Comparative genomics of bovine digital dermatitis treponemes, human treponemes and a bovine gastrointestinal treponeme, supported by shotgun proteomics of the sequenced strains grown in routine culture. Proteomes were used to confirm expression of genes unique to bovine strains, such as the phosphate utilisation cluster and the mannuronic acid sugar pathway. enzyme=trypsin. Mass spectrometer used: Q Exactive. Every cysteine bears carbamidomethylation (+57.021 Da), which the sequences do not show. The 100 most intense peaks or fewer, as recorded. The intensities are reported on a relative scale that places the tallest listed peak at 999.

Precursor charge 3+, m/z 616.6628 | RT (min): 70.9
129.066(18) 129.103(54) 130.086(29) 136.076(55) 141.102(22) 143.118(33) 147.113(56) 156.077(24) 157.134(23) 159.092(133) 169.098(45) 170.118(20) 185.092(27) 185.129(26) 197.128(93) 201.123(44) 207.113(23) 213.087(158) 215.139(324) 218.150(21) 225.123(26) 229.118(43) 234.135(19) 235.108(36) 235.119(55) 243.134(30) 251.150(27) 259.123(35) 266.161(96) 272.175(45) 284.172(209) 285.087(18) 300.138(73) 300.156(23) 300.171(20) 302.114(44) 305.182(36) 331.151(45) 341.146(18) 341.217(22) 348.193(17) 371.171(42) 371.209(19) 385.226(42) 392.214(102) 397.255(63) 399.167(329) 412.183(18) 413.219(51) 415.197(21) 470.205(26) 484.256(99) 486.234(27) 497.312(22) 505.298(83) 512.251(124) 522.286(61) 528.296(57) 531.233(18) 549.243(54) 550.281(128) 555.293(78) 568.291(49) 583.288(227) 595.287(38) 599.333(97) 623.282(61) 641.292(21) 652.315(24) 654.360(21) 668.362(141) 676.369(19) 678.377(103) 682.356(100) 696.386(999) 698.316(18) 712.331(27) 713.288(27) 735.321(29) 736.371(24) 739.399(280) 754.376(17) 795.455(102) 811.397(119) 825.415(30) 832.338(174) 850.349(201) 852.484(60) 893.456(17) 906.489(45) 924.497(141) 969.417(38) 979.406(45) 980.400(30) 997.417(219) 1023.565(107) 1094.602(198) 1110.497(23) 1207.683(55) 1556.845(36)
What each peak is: 129.10 [y1-H2O+] | 130.09 [y1-NH3+] | 147.11 [y1+] | 159.09 [immonium W] | 215.14 [a2+] | 225.12 [b2-H2O+] | 243.13 [b2+] | 266.16 [y2-H2O+] | 284.17 [y2+] | 300.14 [int. PAM] | 300.16 [int. AVE] | 300.17 [y5++] | 371.21 [int. WIA] | 397.26 [y3+] | 399.17 [int. PDW] | 413.22 [int. PAMI] | 415.20 [int. DWI] | 486.23 [int. DWIA] | 512.25 [int. LPDW] | 528.30 [y4+] | 550.28 [int. PAMIH] | 583.29 [int. PDWIA] | 599.33 [y5+] | 623.28 [b5-H2O+] | 641.29 [b5+] | 682.36 [int. PDWIAV] | 696.39 [y6+] | 736.37 [b6-H2O+] | 754.38 [b6+] | 795.46 [y7+] | 825.42 [b7+] | 1023.57 [y9+] | 1094.60 [y10+] | 1207.68 [y11+]
Assignment: ELPDWIAVEVPAMIHK, high, 99%
Mods: none
Monoisotopic mass: 1846.9651 Da
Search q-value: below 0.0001
Residues whose order the peaks leave open: E1-L2, P3-W5, V8-E9
Probable second peptide in the scan: HPNEAWDFIAYISSAK, 3+, precursor 616.97. Ions: 218.15 [y2+] | 235.12 [b2+] | 305.18 [y3+] | 392.21 [y4+] | 505.30 [y5+] | 549.24 [b5+] | 668.36 [y6+] | 735.32 [b6+] | 739.40 [y7+] | 850.35 [b7+] | 852.48 [y8+] | 997.42 [b8+] | 1110.50 [b9+]